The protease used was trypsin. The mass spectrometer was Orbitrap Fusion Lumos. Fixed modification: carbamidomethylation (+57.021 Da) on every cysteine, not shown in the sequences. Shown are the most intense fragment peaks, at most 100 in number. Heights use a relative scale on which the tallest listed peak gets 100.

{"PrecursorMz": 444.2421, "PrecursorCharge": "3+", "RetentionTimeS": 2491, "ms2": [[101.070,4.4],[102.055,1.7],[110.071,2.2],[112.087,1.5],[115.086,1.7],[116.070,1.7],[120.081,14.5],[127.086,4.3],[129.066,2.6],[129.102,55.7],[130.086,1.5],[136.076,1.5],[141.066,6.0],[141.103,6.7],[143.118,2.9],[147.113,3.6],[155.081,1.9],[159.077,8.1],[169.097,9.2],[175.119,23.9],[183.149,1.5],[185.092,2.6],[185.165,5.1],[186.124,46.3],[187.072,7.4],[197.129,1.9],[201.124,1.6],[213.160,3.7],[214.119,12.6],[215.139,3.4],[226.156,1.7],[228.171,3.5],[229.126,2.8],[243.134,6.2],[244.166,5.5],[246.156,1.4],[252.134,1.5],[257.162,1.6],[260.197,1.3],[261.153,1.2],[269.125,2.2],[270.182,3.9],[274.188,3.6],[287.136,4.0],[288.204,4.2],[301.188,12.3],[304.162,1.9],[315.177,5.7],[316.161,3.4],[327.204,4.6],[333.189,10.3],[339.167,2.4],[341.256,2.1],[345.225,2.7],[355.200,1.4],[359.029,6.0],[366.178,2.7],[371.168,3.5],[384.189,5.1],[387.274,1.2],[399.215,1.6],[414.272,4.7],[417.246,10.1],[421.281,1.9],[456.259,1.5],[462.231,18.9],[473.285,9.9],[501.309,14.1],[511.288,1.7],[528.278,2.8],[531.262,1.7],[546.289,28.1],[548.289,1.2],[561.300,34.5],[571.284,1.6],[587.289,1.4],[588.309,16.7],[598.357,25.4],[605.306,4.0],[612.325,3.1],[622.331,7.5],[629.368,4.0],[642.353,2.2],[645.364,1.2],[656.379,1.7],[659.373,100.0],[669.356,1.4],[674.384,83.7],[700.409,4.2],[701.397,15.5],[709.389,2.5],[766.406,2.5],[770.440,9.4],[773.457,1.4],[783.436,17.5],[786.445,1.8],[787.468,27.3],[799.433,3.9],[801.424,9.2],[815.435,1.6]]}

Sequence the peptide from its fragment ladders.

Precursor (3+) at m/z 444.2421: neutral mass 1329.704 Da.

y series (read from the C-terminus; start 19.018, water plus a proton):
y1 147.113: +128.095 = K
y2 244.166: +97.053 = P
y3 301.188: +57.022 = G
y4 414.272: +113.084 = L/I
y5 501.309: +87.037 = S
y6 598.357: +97.048 = P
y8 783.436: +185.079 = possibly A + N, or G + Q
Last y -> MH+ (whole peptide): 547.28 = a stretch of undetermined residues

b ions: N-terminus first, starting mass one proton (1.007):
b2 186.124: +185.117 = possibly G + K
b? 548.289: +362.165 = a stretch of undetermined residues
b? 605.306: +57.017 = G

The complement of y 598.357 lies 128.06 from b 605.306: Q

These steps get as far as [185.117 Da][362.165 Da]GQPSLGPK, leaving the gaps open. I and L are not distinguished.

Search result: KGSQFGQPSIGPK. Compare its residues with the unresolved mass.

The gap of 185.117 is KG, calculated 185.116.
The gap of 362.165 is SQF, calculated 362.159.
Peptide mass: 1329.704 Da (calculated).

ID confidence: high
Labelled peaks: immonium Q at 101.07, immonium F at 120.08, y1-18 at 129.10, y1-17 at 130.09, y1 at 147.11, b2-17 at 169.10, b2 at 186.12, y2-18 at 226.16, y2 at 244.17, y3 at 301.19, y7-17^2 at 355.20, b4-17 at 384.19, y4 at 414.27, y5 at 501.31, b5-17 at 531.26, b5 at 548.29, b6-18 at 587.29, y6 at 598.36, b6 at 605.31, y7-17 at 709.39, y8-17 at 766.41, y8 at 783.44
Probable co-eluting peptide: NVLVESAR, charge 2, m/z 444.25; its peaks: y1 at 175.12, b2 at 214.12, y2 at 246.16, b3 at 327.20, y3 at 333.19, y4 at 462.23, y5 at 561.30, y6 at 674.38, y7 at 773.46